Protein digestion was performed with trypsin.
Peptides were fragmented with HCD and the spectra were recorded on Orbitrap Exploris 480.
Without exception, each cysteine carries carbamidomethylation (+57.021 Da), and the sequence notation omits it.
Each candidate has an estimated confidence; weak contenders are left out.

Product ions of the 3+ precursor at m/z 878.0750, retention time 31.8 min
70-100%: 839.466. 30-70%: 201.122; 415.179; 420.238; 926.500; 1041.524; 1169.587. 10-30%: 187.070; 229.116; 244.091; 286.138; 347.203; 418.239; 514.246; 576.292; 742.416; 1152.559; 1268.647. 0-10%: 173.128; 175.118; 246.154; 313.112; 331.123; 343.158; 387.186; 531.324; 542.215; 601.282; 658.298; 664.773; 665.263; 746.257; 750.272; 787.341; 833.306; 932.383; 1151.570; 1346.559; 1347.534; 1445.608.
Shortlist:
1) DLGEVSGESCQTTVQDSPPNLATAR (prob. 0.99)
PTMs: only the fixed ones; Theoretical neutral mass: 2631.2082 Da; Error: -1.9 ppm; Bond coverage: 18 of 24; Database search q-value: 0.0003; Measured neutral mass: 2631.203 Da
Fragment annotation:
y1	175.118
internal GE	187.070
a2	201.122
b2	229.116
internal QD	244.091
y2	246.154
b3	286.138
internal QDS-H2O	313.112
internal QDS	331.123
internal VQD	343.158
y3	347.203
a4	387.186
b4	415.179
y4	418.239
y8^2	420.238
b5	514.246
y5	531.324
y11-H2O^2	576.292
b6	601.282
b7	658.298
y7	742.416
b8	787.341
y8	839.466
y9	926.500
y10	1041.524
y11-H2O	1151.570
y11-NH3	1152.559
y11	1169.587
y12	1268.647
b13-NH3	1347.534
b14-H2O	1445.608